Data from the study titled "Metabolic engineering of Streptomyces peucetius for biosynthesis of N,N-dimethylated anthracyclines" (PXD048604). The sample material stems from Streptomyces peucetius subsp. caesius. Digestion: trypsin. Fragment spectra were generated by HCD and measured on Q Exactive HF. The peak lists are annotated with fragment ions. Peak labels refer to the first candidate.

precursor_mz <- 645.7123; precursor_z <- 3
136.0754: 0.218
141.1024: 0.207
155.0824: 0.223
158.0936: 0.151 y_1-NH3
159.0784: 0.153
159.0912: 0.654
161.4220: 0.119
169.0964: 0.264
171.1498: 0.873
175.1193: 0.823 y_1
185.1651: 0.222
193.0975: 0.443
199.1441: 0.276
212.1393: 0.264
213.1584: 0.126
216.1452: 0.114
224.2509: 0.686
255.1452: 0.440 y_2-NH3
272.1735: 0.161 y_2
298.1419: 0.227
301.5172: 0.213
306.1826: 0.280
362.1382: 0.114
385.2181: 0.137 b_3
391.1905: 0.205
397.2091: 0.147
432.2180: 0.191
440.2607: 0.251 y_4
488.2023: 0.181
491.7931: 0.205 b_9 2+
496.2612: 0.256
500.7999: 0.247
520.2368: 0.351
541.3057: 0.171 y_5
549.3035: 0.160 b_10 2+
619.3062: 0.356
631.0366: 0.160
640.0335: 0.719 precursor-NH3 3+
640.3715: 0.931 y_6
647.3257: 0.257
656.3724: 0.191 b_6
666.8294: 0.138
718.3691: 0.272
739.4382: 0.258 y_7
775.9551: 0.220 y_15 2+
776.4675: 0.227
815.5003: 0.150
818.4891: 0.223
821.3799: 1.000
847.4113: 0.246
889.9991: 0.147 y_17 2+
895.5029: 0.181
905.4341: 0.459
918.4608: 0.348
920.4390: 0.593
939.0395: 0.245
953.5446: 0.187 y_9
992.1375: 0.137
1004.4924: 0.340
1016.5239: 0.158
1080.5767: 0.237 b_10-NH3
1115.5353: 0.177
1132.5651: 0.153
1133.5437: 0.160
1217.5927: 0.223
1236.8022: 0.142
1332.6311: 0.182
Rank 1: RVEASLIGRDVVVTPAPR (prob. 99%)
Modifications: none
Molecular formula: C84H147N27O25
Monoisotopic mass: 1934.1061 Da
Precursor neutral mass: 1934.115 Da
Order taken from the database: V2-E3, A4-L6, I7-R9, P15-A16
Likely interfering peptide: VVGYWAEQVTDEKGAER [z=3] - 199.1441 is b_2, 432.2180 is y_4, 905.4341 is y_8, 1004.4924 is y_9, 1332.6311 is y_12